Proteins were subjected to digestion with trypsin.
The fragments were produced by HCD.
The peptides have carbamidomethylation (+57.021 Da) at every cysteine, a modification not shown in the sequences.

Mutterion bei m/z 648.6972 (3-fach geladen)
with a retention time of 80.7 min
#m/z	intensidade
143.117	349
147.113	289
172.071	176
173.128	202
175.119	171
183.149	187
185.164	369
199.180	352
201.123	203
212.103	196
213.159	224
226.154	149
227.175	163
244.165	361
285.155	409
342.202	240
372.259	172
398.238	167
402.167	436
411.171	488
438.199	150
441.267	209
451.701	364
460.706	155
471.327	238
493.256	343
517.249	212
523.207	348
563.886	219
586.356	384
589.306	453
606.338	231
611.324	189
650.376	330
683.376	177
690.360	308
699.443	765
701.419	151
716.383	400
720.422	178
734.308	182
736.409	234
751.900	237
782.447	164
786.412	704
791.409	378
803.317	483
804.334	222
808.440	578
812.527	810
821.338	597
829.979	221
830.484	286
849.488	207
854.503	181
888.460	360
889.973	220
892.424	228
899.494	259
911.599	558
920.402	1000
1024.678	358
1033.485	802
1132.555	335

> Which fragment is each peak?
y1 (147.113) | int VL-CO (185.164) | int II-CO (199.180) | int PN (212.103) | int VL (213.159) | y2-H2O (226.154) | int II (227.175) | y2 (244.165) | int IID (342.202) | y3 (372.259) | b6-H2O++ (402.167) | b6++ (411.171) | b7-H2O++ (451.701) | b7++ (460.706) | y4 (471.327) | b8++ (517.249) | b3 (523.207) | y5 (586.356) | y6 (699.443) | b5 (734.308) | y14-H2O++ (782.447) | b6-H2O (803.317) | y7 (812.527) | b6 (821.338) | b15++ (899.494) | y8 (911.599) | b7 (920.402) | y9 (1024.678) | b8 (1033.485) | b9 (1132.555)

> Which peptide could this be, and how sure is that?
[+43.0058]-RYCPNSVLVIIDVKPK (99%)